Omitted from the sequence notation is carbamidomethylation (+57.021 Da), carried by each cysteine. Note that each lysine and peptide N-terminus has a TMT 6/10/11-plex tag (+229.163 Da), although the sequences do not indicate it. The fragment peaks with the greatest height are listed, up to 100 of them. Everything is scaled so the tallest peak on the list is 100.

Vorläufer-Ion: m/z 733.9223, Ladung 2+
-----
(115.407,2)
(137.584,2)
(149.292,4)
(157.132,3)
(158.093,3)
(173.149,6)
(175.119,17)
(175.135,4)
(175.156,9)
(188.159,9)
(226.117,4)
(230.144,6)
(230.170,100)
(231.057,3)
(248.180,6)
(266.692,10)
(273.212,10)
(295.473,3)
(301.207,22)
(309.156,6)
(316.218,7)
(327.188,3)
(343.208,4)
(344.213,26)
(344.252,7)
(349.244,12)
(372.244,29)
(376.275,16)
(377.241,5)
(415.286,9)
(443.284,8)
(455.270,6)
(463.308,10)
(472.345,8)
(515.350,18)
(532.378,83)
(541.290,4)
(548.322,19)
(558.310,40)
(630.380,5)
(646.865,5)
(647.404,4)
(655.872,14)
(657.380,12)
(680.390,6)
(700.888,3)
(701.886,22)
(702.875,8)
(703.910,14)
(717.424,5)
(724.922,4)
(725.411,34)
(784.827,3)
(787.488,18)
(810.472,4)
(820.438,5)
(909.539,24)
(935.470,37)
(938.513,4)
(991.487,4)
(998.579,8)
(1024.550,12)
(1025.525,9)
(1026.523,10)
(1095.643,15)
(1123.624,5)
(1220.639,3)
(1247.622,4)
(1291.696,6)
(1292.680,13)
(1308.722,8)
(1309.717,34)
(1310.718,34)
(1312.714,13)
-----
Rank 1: NVDVYDKR (0.99)
Molecular formula: C59[13C]8H109N15[15N]2O19 | Theoretical neutral mass: 1465.8295 Da | Cleavages seen: 7 of 7 | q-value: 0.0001 | Observed mass: 1465.830 Da | Residues whose order the peaks leave open: none
Marked peaks:
mz,ion
158.093,y1-17
175.119,y1
230.170,whole tag
316.218,a1
344.213,b1
415.286,a2
443.284,b2
455.270,y5^2+
515.350,y2-17
532.378,y2
541.290,b3-17
558.310,b3
630.380,y3-17
646.865,b7^2+
647.404,y3
657.380,b4
724.922,parent-18^2+
725.411,parent-17^2+
810.472,y4
820.438,b5
909.539,y5
935.470,b6
1024.550,y6
1123.624,y7

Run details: Species listed for the study: Homo sapiens and Mus musculus. Enzymatic digestion was performed using trypsin. Fragmentation = HCD.